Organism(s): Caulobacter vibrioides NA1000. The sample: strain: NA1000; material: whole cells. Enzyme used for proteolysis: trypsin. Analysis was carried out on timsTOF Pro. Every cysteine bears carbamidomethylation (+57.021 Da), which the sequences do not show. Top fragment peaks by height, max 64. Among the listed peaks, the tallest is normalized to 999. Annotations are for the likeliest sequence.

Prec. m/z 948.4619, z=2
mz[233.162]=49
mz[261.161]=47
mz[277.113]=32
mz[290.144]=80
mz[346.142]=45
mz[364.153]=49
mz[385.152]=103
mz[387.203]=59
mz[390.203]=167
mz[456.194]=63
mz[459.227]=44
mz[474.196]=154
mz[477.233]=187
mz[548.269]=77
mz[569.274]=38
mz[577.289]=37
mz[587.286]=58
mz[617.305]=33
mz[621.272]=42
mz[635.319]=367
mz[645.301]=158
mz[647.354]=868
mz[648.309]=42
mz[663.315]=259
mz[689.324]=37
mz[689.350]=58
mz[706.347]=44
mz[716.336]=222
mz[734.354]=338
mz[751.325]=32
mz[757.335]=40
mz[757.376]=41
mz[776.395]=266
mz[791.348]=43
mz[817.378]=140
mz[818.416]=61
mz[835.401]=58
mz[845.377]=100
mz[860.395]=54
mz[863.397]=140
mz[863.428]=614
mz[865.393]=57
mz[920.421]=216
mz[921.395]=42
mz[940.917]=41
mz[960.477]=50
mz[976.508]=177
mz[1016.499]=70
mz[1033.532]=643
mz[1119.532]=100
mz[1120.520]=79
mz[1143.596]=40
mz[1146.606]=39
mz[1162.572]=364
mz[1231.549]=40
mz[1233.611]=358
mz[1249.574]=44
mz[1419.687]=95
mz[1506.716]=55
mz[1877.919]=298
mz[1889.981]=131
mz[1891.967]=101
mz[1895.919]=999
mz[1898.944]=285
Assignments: 290.144 y(2) +DR; 647.354 y(5) +PLF; 776.395 y(6) +E; 863.428 y(7) +S; 976.508 y(8) +L; 1033.532 y(9) +G; 1162.572 y(10) +E; 1233.611 y(11) +A; 617.305 y(11)++; 1419.687 y(12) +W; 1506.716 y(13) +S; 261.161 b(2) +LF; 390.203 b(3) +E; 477.233 b(4) +S; 663.315 b(5) +W; 734.354 b(6) +A; 863.397 b(7) +E; 920.421 b(8) +G; 1120.520 b(10) +LS; 1249.574 b(11) +E; 1016.499 y(9)-NH3; 459.227 b(4)-H2O; 645.301 b(5)-H2O; 716.336 b(6)-H2O; 845.377 b(7)-H2O; 1231.549 b(11)-H2O; 233.162 a(2); 635.319 a(5); 835.401 a(7); 1895.919 p; 346.142 int FES-H2O; 364.153 int FES; 474.196 int ESWA
Peptide: LFESWAEGLSEPLFDR (0.99)
Chemical formula: C88H126N20O27 | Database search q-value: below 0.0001 | From protein: Uroporphyrinogen decarboxylase (hemE, B8GW41) | Location: 208-223 | Precursor neutral mass: 1894.909 Da | Order taken from the database: L1-F2, P12-F14, D15-R16